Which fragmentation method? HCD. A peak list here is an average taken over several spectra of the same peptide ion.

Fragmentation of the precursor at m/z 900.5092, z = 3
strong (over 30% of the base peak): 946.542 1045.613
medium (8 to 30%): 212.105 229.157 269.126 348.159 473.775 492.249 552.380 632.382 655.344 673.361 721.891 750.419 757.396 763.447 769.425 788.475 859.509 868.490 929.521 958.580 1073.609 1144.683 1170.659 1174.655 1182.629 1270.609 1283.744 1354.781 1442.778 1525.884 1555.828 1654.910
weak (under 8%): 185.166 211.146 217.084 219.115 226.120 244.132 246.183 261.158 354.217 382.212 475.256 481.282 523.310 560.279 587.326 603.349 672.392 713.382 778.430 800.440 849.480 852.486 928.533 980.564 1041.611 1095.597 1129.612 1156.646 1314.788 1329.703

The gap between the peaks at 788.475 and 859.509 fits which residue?
Peak-to-peak difference 71.034; matches alanine (A), residue mass 71.037.

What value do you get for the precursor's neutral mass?
Taking the proton mass 1.00728 off the m/z and then multiplying by 3 gives 2698.506 Da.

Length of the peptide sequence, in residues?
Number of residues: 25.

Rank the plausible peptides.
KYINIGVAVDTPNGLVVPVFKDVNK (very strong)

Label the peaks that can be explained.
212.105 [int. PN] | 217.084 [int. DT] | 244.132 [y2-NH3] | 261.158 [y2] | 269.126 [int. PNG] | 382.212 [int. PNGL] | 473.775 [y8++] | 475.256 [y4] | 481.282 [int. PNGLV] | 523.310 [y9++] | 587.326 [int. PVFKD] | 603.349 [y5] | 632.382 [b5] | 713.382 [b14-NH3++] | 721.891 [b14++] | 750.419 [y6] | 763.447 [y14++] | 769.425 [b15-H2O++] | 778.430 [b15++] | 788.475 [b7] | 859.509 [b8] | 868.490 [b17-H2O++] | 928.533 [y8-H2O] | 929.521 [y8-NH3] | 946.542 [y8] | 958.580 [b9] | 1045.613 [y9] | 1073.609 [b10] | 1144.683 [y10] | 1156.646 [b11-H2O] | 1170.659 [b22++] | 1174.655 [b11] | 1314.788 [y12] | 1442.778 [b14] | 1525.884 [y14]

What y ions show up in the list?
y2, y4, y5, y6, y8, y9, y10, y12 and y14.

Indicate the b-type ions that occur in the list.
b5, b7, b8, b9, b10, b11, b14, b15 and b22.

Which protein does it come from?
Dihydrolipoyllysine-residue acetyltransferase component of pyruvate dehydrogenase complex (aceF, P06959), residues 492 to 516.

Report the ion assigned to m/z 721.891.
At m/z 721.891 the ion is b14++, which denotes the first 14 residues (KYINIGVAVDTPNG), charge 2+.